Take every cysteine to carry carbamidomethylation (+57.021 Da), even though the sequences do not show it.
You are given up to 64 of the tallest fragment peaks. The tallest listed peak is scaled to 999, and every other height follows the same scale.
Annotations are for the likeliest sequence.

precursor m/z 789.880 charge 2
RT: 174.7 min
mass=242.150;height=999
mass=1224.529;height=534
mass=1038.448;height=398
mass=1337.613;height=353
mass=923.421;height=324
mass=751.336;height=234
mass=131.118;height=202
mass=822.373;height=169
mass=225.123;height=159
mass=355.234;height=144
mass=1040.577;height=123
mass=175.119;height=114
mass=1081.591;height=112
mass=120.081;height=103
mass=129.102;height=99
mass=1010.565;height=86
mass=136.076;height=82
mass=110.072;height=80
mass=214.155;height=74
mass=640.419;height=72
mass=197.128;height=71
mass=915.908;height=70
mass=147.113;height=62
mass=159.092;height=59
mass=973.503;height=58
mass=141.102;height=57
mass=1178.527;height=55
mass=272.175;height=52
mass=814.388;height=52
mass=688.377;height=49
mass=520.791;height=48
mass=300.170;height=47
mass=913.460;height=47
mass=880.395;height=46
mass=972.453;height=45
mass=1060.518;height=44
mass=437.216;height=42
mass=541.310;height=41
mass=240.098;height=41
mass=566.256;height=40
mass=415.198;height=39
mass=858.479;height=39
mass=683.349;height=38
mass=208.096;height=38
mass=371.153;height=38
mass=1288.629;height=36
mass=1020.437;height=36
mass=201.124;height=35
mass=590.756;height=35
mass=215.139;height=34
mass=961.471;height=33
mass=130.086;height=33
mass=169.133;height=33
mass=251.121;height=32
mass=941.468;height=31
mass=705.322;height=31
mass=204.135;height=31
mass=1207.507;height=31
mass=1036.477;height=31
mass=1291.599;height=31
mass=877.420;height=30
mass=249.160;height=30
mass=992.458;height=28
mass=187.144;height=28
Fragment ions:
* 242.15 = b2
* 1224.53 = y10
* 1038.45 = y9
* 1337.61 = y11
* 923.42 = y8
* 751.34 = y6
* 822.37 = y7
* 225.12 = b2-NH3
* 355.23 = b3
* 120.08 = immonium F
* 214.16 = a2
* 159.09 = immonium W
* 272.18 = IW-CO internal
* 300.17 = IW internal
* 437.22 = y3
* 541.31 = b4
* 566.26 = y4
* 415.20 = IWD internal
* 1020.44 = y9-H2O
* 1207.51 = y10-NH3
Interpretation: LQIWDTAGQERFN[Deamidated]
Certainty: 99%
Modified residues: deamidation on N13
Calculated mass: 1577.7474 Da
Bonds covered: 8 of 12
Source protein: Ras-related protein Rab-12 (RAB12, Q6IQ22)
Residues: 93-105
Measured neutral mass: 1577.745 Da
Residues the ladder does not order: L1-Q2, G8-Q9, R11-N13

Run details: The sample under study is from Homo sapiens. Which fragmentation method? HCD.